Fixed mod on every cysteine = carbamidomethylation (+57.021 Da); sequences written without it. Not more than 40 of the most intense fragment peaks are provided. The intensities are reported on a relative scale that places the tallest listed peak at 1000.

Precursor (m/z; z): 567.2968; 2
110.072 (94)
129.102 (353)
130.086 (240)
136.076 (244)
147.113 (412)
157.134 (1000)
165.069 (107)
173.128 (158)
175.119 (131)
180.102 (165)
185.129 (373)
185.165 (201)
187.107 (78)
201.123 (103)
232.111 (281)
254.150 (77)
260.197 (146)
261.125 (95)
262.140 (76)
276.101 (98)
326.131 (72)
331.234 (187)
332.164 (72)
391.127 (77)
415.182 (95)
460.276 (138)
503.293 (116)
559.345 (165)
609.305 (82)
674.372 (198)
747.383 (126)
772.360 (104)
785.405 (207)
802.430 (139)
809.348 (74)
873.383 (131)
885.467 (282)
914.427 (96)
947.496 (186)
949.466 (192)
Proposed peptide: ALM[Oxidation]QDVEALK (very high, 99%)
Molecular formula: C48H84N12O17S
Precursor mass error: -0.7 ppm
Cleavages seen: 8 of 9
Residues whose order the peaks leave open: A1-L2
Annotation: 157.13 (a2) | 147.11 (y1) | 185.13 (b2) | 129.10 (y1-H2O) | 885.47 (y8-CH4SO) | 130.09 (y1-NH3) | 785.41 (y7-NH3) | 674.37 (y6) | 949.47 (y8) | 331.23 (y3) | 559.35 (y5) | 260.20 (y2) | 802.43 (y7) | 460.28 (y4) | 276.10 (internal-M[Oxidation]Q) | 261.13 (internal-LM[Oxidation]) | 415.18 (internal-DVEA) | 391.13 (internal-M[Oxidation]QD) | 332.16 (b3)

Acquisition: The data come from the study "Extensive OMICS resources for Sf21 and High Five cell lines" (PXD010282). Species listed for the study: Spodoptera frugiperda and Trichoplusia ni. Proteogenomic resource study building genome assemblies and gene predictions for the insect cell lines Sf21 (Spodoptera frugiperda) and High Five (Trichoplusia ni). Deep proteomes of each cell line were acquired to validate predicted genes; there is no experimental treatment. The sample: strain: Sf21; material: cells; extract: tryptic peptides, high pH reversed-phase prefractionated; method: MaxQuant Andromeda peak list, HCD FTMS. Cleavage enzyme: trypsin. Fragment peaks have been charge-reduced to 1+ wherever their charge could be determined.